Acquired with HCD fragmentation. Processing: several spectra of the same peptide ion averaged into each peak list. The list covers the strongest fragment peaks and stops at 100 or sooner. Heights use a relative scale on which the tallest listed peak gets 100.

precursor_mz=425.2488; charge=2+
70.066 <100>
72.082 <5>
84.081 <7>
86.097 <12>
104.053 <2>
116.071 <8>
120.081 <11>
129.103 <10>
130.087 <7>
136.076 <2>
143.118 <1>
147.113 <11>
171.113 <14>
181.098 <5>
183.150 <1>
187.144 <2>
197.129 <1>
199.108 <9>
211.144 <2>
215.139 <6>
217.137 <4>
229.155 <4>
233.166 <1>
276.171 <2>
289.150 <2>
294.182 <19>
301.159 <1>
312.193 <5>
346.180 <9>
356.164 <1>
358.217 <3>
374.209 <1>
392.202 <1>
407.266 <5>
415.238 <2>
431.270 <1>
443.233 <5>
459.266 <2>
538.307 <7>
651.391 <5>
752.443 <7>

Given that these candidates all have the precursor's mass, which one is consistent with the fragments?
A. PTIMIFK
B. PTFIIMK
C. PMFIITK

A, namely PTIMIFK. b and y ion matches: 9 for A, 6 for B and 2 for C.

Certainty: almost certain, 99%
Fragment matches: immonium P = 70.07, immonium K-NH3 = 84.08, immonium L/I = 86.10, immonium M = 104.05, immonium F = 120.08, y1-H2O = 129.10, y1-NH3 = 130.09, y1 = 147.11, a2 = 171.11, b2-H2O = 181.10, int(TI-CO) = 187.14, int(TI-H2O) = 197.13, b2 = 199.11, int(TI) = 215.14, y2-H2O = 276.17, y2 = 294.18, b3 = 312.19, int(TIM) = 346.18, int(IMI) = 358.22, int(MIF) = 392.20, y3 = 407.27, a4 = 415.24, b4 = 443.23, int(TIMI) = 459.27, y4 = 538.31, y5 = 651.39, y6 = 752.44